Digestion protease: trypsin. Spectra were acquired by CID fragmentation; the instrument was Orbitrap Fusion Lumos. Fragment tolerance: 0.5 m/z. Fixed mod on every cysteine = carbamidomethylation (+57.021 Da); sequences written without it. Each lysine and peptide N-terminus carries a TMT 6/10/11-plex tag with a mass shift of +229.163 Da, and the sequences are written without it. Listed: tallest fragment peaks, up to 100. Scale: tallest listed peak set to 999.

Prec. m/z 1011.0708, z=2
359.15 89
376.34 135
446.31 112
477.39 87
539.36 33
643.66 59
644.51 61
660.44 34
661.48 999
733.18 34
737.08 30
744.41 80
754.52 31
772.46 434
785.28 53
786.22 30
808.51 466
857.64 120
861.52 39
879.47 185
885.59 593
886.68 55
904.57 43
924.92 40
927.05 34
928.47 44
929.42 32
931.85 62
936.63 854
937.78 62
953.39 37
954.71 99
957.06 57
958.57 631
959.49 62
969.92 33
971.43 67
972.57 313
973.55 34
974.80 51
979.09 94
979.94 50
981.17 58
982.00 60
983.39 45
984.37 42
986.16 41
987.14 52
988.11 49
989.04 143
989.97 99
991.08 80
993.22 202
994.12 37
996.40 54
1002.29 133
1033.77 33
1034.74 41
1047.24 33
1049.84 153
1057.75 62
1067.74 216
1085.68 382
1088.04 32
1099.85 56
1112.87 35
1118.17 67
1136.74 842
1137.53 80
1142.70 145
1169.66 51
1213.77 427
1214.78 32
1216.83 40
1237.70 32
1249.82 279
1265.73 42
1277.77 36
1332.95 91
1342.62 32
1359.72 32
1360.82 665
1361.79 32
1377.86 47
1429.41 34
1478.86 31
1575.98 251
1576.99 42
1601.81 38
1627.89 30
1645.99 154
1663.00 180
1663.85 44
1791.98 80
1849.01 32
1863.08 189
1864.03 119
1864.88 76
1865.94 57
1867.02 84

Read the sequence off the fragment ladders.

Given a precursor m/z of 1011.0708 and a charge of 2+, the neutral mass equals 2020.127 Da.

y ladder as read from the C-terminus, with water plus a proton (19.018) as the base:
y1 376.34: +357.32 = K(+229.16)
y2 477.39: +101.05 = T
y4 661.48: +184.09 = possibly A + L/I, or P + S (order not shown)
y5 808.51: +147.03 = F
y6 879.47: +70.96 = A
y7 936.63: +57.16 = G
y8 1049.84: +113.21 = L/I
y9 1136.74: +86.90 = S
y10 1249.82: +113.08 = L/I
y11 1377.86: +128.04 = Q
y12 1478.86: +101.00 = T
y13 1575.98: +97.12 = P
y14 1663.00: +87.02 = S
Whole peptide (MH+) minus the last y ion: 358.13 = E with the terminal +229.16

b-ion series, N-terminus onward, starting at 1.007 (a proton):
b1 359.15: +358.14 = E with the terminal +229.16
b2 446.31: +87.16 = S
b(n) 772.46: +326.15 = possibly Y + Y
b(n) 885.59: +113.13 = L/I
b(n) 972.57: +86.98 = S
b(n) 1085.68: +113.11 = L/I
b(n) 1142.70: +57.02 = G
b(n) 1213.77: +71.07 = A
b(n) 1360.82: +147.05 = F
b(n) 1645.99: +285.17 = possibly E + R, or V + W (order not shown)
From: last b ion; to: whole peptide (MH+ - H2O); difference: 357.13 = K(+229.16)

These steps get as far as ESPTQLSLGAF[184.09]TK, leaving the gaps open. Any L could be I.

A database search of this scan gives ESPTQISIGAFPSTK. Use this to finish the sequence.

PS weighs 184.085, for the gap of 184.09.
The peptide's calculated mass is 2020.125 Da.

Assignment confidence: secure, 99%
Matched peaks: b(1) = 359.15, y(1) = 376.34, b(2) = 446.31, y(2) = 477.39, y(4) = 661.48, a(5) = 744.41, b(5)-H2O = 754.52, b(5) = 772.46, y(5) = 808.51, a(6) = 857.64, y(6)-H2O = 861.52, y(6) = 879.47, b(6) = 885.59, b(6) iso1 = 886.68, y(7) = 936.63, y(7) iso1 = 937.78, b(7)-H2O = 954.71, b(7) = 972.57, b(7) iso1 = 973.55, precursor-H2O^2 = 1002.29, y(8) = 1049.84, b(8)-H2O = 1067.74, b(8) = 1085.68, y(9) = 1136.74, b(9) = 1142.70, b(10) = 1213.77, b(10) iso1 = 1214.78, y(10) = 1249.82, b(11) = 1360.82, b(11) iso1 = 1361.79, y(11) = 1377.86, y(12) = 1478.86, y(13) = 1575.98, y(13) iso1 = 1576.99, b(14)-H2O = 1627.89, b(14) = 1645.99, y(14) = 1663.00, y(14) iso1 = 1663.85